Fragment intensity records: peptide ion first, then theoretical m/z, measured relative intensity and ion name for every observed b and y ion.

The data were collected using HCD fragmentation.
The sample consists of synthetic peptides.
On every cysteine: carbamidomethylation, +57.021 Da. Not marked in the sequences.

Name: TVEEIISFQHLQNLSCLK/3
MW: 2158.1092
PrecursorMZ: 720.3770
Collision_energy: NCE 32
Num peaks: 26
147.113 18 y1+
201.123 100 b2+
260.197 15 y2+
330.166 24 b3+
420.228 20 y3+
459.209 36 b4+
507.260 28 y4+
556.798 24 y9++
572.293 10 b5+
620.344 12 y5+
620.827 6 y10++
694.361 20 y11++
734.387 20 y6+
737.877 85 y12++
794.419 70 y13++
850.961 33 y14++
862.445 28 y7+
915.483 21 y15++
950.467 2 b16++
975.529 32 y8+
980.004 52 y16++
1112.588 39 y9+
1240.647 11 y10+
1387.715 7 y11+
1474.747 18 y12+
1587.831 3 y13+

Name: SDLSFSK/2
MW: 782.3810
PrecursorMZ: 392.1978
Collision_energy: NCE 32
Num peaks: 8
147.113 31 y1+
203.066 43 b2+
234.145 100 y2+
316.150 13 b3+
381.213 47 y3+
468.245 90 y4+
581.329 64 y5+
696.356 21 y6+

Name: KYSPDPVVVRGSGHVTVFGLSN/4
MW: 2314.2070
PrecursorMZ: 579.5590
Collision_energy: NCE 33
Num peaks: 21
133.061 100 y1+
220.093 45 y2+
292.166 7 b2+
379.198 5 b3+
493.928 16 b14+++
526.951 14 b15+++
560.634 50 b16+++
571.322 2 b10++
591.277 9 b5+
593.656 9 b17+++
642.679 5 b18+++
643.349 3 b12++
661.686 23 b19+++
671.859 3 b13++
675.357 1 y20+++
728.392 2 b21+++
740.389 12 b14++
789.923 4 b15++
840.447 5 b16++
889.981 5 b17++
992.026 7 b19++

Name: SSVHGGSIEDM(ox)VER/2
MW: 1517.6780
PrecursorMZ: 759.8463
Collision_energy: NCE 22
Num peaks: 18
175.119 8 y1+
411.199 39 b4+
468.220 16 b5+
525.242 9 b6+
550.265 13 y4+
623.280 100 y11++
665.292 9 y5+
672.814 19 y12++
725.358 6 b8+
794.335 11 y6+
854.400 7 b9+
907.419 7 y7+
969.427 9 b10+
994.451 4 y8+
1051.472 15 y9+
1108.494 52 y10+
1245.553 7 y11+
1344.574 6 b13+

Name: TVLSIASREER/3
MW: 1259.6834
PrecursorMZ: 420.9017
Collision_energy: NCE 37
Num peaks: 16
175.119 51 y1+
201.123 59 b2+
295.156 2 y4++
304.162 46 y2+
314.207 3 b3+
338.672 3 y5++
374.191 8 y6++
430.733 14 y7++
433.204 7 y3+
474.249 56 y8++
530.791 100 y9++
580.325 6 y10++
676.337 3 y5+
747.374 5 y6+
860.458 2 y7+
947.490 2 y8+

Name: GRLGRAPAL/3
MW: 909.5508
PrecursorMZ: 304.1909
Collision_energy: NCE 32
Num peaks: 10
132.102 33 y1+
214.130 9 b2+
270.672 100 b5++
306.190 14 b6++
327.214 6 b3+
354.717 20 b7++
384.235 8 b4+
390.235 10 b8++
540.336 2 b5+
708.426 14 b7+

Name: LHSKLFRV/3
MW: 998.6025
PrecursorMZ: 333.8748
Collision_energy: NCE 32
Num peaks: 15
118.086 7 y1+
211.132 3 y3++
233.642 6 b4++
251.150 39 b2+
267.674 1 y4++
274.187 15 y2+
331.721 2 y5++
338.182 8 b3+
375.237 4 y6++
421.256 100 y3+
443.767 17 y7++
466.277 2 b4+
534.340 72 y4+
662.435 25 y5+
749.467 54 y6+

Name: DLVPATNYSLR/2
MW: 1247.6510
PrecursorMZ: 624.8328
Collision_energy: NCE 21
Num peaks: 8
229.118 36 b2+
328.187 24 b3+
461.243 100 y8++
510.777 12 y9++
753.389 1 y6+
824.426 1 y7+
921.479 59 y8+
1020.547 1 y9+

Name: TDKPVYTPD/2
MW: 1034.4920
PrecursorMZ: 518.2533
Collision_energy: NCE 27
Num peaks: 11
217.082 3 b2+
231.098 100 y2+
332.145 8 y3+
345.177 2 b3+
403.208 2 b7++
410.216 1 y7++
541.298 3 b5+
691.330 2 y6+
704.361 9 b6+
805.409 45 b7+
819.425 4 y7+